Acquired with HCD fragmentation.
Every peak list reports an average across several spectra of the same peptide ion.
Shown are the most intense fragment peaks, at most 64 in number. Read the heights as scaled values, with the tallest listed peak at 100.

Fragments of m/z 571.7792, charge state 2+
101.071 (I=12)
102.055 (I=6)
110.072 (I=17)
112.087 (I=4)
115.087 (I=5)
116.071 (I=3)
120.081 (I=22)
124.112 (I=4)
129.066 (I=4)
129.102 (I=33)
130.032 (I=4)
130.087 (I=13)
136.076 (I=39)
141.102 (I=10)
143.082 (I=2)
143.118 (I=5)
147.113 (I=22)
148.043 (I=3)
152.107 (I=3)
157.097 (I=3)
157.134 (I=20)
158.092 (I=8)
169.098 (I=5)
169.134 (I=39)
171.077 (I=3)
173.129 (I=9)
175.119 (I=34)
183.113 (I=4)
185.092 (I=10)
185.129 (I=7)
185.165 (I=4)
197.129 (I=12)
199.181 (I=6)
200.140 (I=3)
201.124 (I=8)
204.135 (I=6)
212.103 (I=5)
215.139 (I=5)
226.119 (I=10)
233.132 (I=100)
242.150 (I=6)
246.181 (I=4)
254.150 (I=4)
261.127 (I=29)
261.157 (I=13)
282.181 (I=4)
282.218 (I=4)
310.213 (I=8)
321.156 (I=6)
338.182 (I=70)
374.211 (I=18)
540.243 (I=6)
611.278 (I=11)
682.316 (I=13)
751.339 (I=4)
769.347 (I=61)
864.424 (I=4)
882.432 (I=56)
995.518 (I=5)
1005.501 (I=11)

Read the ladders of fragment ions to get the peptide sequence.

At charge 2+, a precursor m/z of 571.7792 gives a neutral mass of 1141.544 Da.

y ladder, read from the C-terminal end, beginning with water plus a proton (19.018):
y1 175.119: +156.101 = R
y2 338.182: +163.063 = Y
y4 540.243: +202.061 = a gap consistent with A + M, or C + V, or D + S
y5 611.278: +71.035 = A
y6 682.316: +71.038 = A
y7 769.347: +87.031 = S
y8 882.432: +113.085 = L/I
y9 995.518: +113.086 = L/I
Gap between the last y ion and the whole peptide (MH+): 147.03 = M(+15.99)

b series from the N-terminal end, starting value H+ (1.007):
b2 261.127: +260.120 = a gap consistent with L/I + M(+15.99), or P + Y
b3 374.211: +113.084 = L/I

Together the steps give M[+15.9949]LLSAA(202.061 Da)YR, with each open stretch written as its mass. Read L as L or I.

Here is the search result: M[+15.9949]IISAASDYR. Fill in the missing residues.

SD accounts for the 202.061 gap (calc. 202.059).
Peptide mass: 1141.544 Da (calculated).

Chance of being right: 99%
Peak assignments:
mz,ion
112.087,Imm-R-NH3
115.087,int. AA-CO
136.076,Imm-Y
143.082,int. AA
158.092,y(1)-NH3
173.129,int. IS-CO
175.119,y(1)
183.113,int. IS-H2O
197.129,b(2)-CH4SO
201.124,int. IS
233.132,a(2)
261.127,b(2)
310.213,b(3)-CH4SO
321.156,y(2)-NH3
338.182,y(2)
374.211,b(3)
540.243,y(4)
611.278,y(5)
682.316,y(6)
751.339,y(7)-H2O
769.347,y(7)
864.424,y(8)-H2O
882.432,y(8)
995.518,y(9)